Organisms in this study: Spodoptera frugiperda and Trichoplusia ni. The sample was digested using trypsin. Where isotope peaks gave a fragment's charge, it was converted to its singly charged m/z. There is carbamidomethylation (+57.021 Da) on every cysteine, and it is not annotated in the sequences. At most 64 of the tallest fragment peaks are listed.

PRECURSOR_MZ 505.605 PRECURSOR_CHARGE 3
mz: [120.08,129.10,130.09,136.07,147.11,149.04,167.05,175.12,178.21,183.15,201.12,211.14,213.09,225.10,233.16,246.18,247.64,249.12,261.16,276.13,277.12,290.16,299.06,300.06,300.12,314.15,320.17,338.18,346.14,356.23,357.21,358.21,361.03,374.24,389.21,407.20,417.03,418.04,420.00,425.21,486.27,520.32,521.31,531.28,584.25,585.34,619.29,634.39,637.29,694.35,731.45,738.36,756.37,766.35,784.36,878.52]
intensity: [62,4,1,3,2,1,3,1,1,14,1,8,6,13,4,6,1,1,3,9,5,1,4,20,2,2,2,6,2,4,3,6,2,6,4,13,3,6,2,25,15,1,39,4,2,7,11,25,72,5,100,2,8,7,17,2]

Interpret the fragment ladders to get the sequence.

Taking the precursor at m/z 505.605 with its charge of 3+, we get a neutral mass of 1513.793 Da.

y-ion series, C-terminus onward, starting at 19.018 (water plus a proton):
y1 147.11: +128.09 = K
y2 246.18: +99.07 = V
y3 374.24: +128.06 = Q
y4 521.31: +147.07 = F
y5 634.39: +113.08 = L/I
y6 731.45: +97.06 = P
y7 878.52: +147.07 = F
Going from the last y ion to the whole peptide (MH+): 636.28 = an unresolved gap

b ions in order from the N-terminus, measured from a proton (1.007):
b2 225.10: +224.09 = possibly H + S
b3 338.18: +113.08 = L/I
b4 425.21: +87.03 = S
b6 637.29: +212.08 = possibly D + P
b7 784.36: +147.07 = F

Combined: (224.09 Da)LS(212.08 Da)FPLFQVK. These steps give only the mass of each gap. L stands for leucine or isoleucine, which have the same mass.

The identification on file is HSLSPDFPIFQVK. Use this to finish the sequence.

- HS: calculated 224.091, observed 224.09
- PD: calculated 212.080, observed 212.08
Total: 1513.793 Da calculated, 1513.793 Da from the precursor.

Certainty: 99%
Annotation: y1+ +K 147.11, y2+ +V 246.18, y3+ +Q 374.24, y4+ +F 521.31, y4++ 261.16, y5+ +I 634.39, y6+ +P 731.45, y7+ +F 878.52, b2+ +HS 225.10, b3+ +L 338.18, b4+ +S 425.21, b6+ +PD 637.29, b7+ +F 784.36, y1-H2O+ 129.10, y1-NH3+ 130.09, y3-H2O+ 356.23, y3-NH3+ 357.21, b3-H2O+ 320.17, b4-H2O+ 407.20, b6-H2O+ 619.29, b7-H2O+ 766.35, a7+ 756.37, int PI-CO 183.15, int SL 201.12, int PI 211.14, int PD 213.09, int FQ 276.13, int FPI 358.21, int PIFQ 486.27, int PIFQV 585.34, immonium F 120.08